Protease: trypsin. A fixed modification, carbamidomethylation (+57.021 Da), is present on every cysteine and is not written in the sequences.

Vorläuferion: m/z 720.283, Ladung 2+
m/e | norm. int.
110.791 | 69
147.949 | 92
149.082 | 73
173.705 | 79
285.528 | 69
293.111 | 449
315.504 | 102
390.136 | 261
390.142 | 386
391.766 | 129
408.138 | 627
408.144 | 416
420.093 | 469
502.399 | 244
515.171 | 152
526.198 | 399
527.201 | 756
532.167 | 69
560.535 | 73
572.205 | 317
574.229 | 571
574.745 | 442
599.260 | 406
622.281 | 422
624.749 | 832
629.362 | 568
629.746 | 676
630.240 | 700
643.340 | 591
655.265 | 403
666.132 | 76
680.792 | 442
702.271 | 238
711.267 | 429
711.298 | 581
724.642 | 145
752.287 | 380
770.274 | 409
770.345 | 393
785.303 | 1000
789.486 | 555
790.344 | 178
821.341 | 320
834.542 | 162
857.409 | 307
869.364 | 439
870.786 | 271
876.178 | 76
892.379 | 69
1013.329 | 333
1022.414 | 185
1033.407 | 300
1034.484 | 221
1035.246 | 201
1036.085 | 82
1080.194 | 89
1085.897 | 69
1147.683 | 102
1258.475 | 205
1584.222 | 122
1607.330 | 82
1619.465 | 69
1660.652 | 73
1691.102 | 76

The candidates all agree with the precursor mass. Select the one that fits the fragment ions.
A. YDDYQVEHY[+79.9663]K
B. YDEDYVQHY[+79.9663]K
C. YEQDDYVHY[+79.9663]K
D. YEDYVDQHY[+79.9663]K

Select D (YEDYVDQHY[+79.9663]K). b and y ions that find a matching peak: 2 for A, 5 for B, 4 for C and 9 for D.

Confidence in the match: 99%
Peak identities: 785.303 [b6]; 527.201 [y3]; 630.240 [y9-17^2]; 629.746 [y9-18^2]; 408.138 [b3]; 574.229 [y8^2]; 293.111 [b2]; 869.364 [y6]; 711.267 [prec-18^2]; 770.274 [y5]; 655.265 [y4]; 390.142 [y2]; 752.287 [y5-18]; 1033.407 [b8-17]; 390.136 [b3-18]; 1258.475 [y9-18]